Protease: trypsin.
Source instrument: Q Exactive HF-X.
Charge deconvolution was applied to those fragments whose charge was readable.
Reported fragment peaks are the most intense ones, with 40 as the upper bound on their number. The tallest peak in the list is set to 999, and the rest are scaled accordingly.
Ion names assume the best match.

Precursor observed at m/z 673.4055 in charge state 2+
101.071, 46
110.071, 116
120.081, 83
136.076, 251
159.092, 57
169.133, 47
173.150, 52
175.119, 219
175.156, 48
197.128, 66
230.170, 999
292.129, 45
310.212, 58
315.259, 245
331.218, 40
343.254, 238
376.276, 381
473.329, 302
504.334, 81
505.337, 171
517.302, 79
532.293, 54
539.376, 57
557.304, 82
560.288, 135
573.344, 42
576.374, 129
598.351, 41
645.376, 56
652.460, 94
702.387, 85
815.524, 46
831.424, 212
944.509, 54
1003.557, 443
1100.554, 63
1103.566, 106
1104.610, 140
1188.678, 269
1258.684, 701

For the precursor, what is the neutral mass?
(m/z − 1.00728) × 2 = 1344.796 Da.

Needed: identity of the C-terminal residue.
R = arginine.

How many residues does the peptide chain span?
9 residues.

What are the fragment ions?
y1 +R = 175.119; y8 = 1003.557; b1 +(+229.16)-L = 343.254; b3 +PV = 539.376; b4 +L = 652.460; b5 +Y = 815.524; a1 = 315.259; int. PVL = 310.212; immonium Q = 101.071; immonium Y = 136.076; cleaved tag = 230.170

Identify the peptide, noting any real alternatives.
  (+229.16)-LPVLYQVER, 98%

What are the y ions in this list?
y1 and y8.

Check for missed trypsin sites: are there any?
No, none.

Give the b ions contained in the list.
b1, b3, b4 and b5.

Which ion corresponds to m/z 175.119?
m/z 175.119 is due to y1, that is, the last residue (R), charge 1+.